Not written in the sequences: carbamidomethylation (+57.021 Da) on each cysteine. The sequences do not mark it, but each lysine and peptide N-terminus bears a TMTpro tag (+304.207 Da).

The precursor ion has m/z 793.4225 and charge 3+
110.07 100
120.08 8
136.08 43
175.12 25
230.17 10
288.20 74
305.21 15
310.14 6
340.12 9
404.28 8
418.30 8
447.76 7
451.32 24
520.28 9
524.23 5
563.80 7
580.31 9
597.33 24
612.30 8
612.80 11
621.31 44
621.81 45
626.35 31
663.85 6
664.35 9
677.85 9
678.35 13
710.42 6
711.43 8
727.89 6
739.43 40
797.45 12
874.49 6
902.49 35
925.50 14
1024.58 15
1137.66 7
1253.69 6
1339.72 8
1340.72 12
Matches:
#1 TGYIYHSDIVQSLPPDLR 99%
Explained intensity: 87%
Source protein: U4/U6 small nuclear ribonucleoprotein Prp31 (PRPF31, Q8WWY3)
Residues: 271-288
Species: Homo sapiens
Specificity: one end was not made by the enzyme
Order not shown by the fragments: T1-Y3, P14-D16
Peak labels: imm(H) (110.07); imm(Y) (136.08); y1 (175.12); y2 (288.20); intact tag (305.21); internal PPD (310.14); internal HSD (340.12); b6^2 (520.28); b7^2 (563.80); y5-NH3 (580.31); y5 (597.33); b8-H2O^2 (612.30); b8-H2O^2 iso1 (612.80); b8^2 (621.31); b8^2 iso1 (621.81); b3 (626.35); b9^2 (677.85); b9^2 iso1 (678.35); y6 (710.42); a4 (711.43); b4 (739.43); y7 (797.45); a5 (874.49); b5 (902.49); y8 (925.50); y9 (1024.58); y10 (1137.66); y12 (1339.72); y12 iso1 (1340.72)

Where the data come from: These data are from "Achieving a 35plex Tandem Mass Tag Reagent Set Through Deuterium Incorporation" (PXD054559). Taxon: Homo sapiens. Recorded for this sample: material: cells. Digestion enzyme: trypsin. Fragmentation type: HCD.